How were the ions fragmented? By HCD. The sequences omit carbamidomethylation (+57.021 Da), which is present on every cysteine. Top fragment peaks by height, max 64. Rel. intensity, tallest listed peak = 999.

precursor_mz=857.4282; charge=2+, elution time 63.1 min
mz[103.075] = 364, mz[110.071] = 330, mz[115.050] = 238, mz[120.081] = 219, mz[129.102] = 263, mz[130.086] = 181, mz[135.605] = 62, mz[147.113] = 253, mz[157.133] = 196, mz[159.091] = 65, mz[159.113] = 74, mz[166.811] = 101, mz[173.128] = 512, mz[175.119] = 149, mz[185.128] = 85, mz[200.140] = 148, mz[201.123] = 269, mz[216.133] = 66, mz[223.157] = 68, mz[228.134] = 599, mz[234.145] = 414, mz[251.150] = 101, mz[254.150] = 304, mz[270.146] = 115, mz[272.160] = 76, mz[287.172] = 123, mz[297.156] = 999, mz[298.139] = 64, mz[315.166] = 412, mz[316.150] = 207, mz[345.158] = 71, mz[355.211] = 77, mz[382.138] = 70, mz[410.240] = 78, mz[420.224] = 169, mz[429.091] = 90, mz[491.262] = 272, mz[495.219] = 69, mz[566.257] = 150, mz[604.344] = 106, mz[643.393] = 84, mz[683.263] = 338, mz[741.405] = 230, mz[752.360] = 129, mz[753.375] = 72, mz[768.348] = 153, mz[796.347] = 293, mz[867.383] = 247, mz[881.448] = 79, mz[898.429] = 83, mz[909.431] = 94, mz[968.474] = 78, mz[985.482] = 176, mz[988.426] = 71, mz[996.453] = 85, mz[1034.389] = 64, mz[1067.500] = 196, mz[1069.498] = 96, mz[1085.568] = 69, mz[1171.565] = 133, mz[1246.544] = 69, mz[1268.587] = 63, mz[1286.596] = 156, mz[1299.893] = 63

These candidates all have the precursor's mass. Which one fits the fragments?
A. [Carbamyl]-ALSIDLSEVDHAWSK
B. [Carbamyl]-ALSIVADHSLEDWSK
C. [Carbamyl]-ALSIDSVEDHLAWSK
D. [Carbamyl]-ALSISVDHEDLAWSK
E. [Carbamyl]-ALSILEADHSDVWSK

[Carbamyl]-ALSIDSVEDHLAWSK, candidate C.

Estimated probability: 0.99
Peak labels: 110.071 = H immonium, 115.050 = b(1), 129.102 = y(1)-H2O, 130.086 = y(1)-NH3, 147.113 = y(1), 157.133 = int. LA-CO, 159.091 = W immonium, 173.128 = int. LS-CO, 185.128 = int. LA, 200.140 = a(2), 201.123 = int. LS, 216.133 = y(2)-H2O, 223.157 = int. HL-CO, 228.134 = b(2), 234.145 = y(2), 251.150 = int. HL, 287.172 = a(3), 297.156 = b(3)-H2O, 298.139 = int. SID-H2O, 315.166 = b(3), 316.150 = int. SID, 345.158 = int. AWS, 382.138 = int. EDH, 410.240 = b(4)-H2O, 420.224 = y(3), 491.262 = y(4), 495.219 = int. EDHL, 604.344 = y(5), 741.405 = y(6), 985.482 = y(8), 1171.565 = y(10), 1268.587 = y(11)-H2O, 1286.596 = y(11)